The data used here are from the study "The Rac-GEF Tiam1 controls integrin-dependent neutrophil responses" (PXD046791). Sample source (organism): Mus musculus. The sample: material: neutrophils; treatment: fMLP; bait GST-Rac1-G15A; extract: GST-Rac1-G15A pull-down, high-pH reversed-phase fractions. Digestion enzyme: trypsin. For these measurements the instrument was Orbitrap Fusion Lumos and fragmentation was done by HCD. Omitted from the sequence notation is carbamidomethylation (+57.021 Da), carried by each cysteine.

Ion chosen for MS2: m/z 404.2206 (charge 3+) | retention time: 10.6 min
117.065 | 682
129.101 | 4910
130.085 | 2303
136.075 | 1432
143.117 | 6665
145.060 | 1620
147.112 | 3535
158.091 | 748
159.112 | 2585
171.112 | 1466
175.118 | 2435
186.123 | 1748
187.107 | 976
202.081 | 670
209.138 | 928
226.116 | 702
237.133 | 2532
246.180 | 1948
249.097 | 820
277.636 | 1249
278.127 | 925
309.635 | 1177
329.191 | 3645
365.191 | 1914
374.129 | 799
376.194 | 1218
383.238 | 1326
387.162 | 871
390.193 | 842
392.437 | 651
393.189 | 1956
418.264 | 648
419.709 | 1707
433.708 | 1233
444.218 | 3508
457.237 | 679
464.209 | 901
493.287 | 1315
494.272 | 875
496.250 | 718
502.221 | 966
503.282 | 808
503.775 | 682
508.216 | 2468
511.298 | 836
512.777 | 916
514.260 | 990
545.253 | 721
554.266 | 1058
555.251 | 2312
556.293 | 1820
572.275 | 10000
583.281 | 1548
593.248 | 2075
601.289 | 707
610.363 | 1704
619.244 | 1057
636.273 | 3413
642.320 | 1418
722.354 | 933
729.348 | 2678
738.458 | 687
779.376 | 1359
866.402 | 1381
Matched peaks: 147.11 y1 +K | 246.18 y2 +V | 383.24 y3 +H | 511.30 y4 +Q | 610.36 y5 +V | 738.46 y6 +K | 512.78 y10^2 | 556.29 y11^2 +S | 187.11 b2 +VS | 601.29 b7 | 129.10 y1-H2O | 130.09 y1-NH3 | 493.29 y4-H2O | 494.27 y4-NH3 | 503.78 y10-H2O^2 | 226.12 b3-H2O | 583.28 b7-H2O | 159.11 a2 | 202.08 SGG internal | 365.19 VQH internal
Candidate peptides:
1) VSGGGDKVQHVK	0.99
Modified residues: none
Elemental formula: C51H87N17O17
Monoisotopic mass: 1209.6466 Da
From protein: Unconventional myosin-If (Myo1f, P70248)
Residues: 130-141
Taxon: Mus musculus
Measured neutral mass: 1209.640 Da
Stretches of unproven order: G3-D6